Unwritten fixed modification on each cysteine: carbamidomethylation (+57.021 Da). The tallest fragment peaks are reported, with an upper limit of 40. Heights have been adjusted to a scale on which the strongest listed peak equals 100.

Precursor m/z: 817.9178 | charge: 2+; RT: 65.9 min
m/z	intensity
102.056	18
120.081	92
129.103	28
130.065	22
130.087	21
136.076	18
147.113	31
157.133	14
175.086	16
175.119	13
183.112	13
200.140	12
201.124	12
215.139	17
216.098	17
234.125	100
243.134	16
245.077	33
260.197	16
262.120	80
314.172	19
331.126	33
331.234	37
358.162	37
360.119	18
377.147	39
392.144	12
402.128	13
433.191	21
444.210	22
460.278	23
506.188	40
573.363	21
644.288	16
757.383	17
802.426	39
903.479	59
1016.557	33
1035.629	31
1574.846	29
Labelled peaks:
y1 +K: 147.113
y2 +L: 260.197
y3 +A: 331.234
y4 +E: 460.278
y5 +I: 573.363
y8 +GGD: 802.426
y9 +T: 903.479
y10 +I: 1016.557
b2 +NF: 262.120
b3 +D: 377.147
b4 +E: 506.188
y1-18: 129.103
y1-17: 130.087
b3-17: 360.119
a2: 234.125
internal IT: 215.139
internal TGG: 216.098
internal EL: 243.134
internal DE: 245.077
internal IEA: 314.172
internal TGGD: 331.126
internal DEL: 358.162
internal FDE: 392.144
E immonium: 102.056
F immonium: 120.081
Best hit: NFDELITGGDIEALK - very strong, 99%
Modifications: none
Elemental formula: C72H115N17O26
Calculated monoisotopic mass: 1633.8199 Da
Share of listed intensity explained: 76%
Bond coverage: 11 of 14
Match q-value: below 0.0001
Neutral mass: 1633.821 Da
Residues whose order the peaks leave open: N1-F2, G8-D10

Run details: Sample conditions: material: cell pellet. Protein digestion was performed with trypsin. The instrument in this experiment was Q Exactive.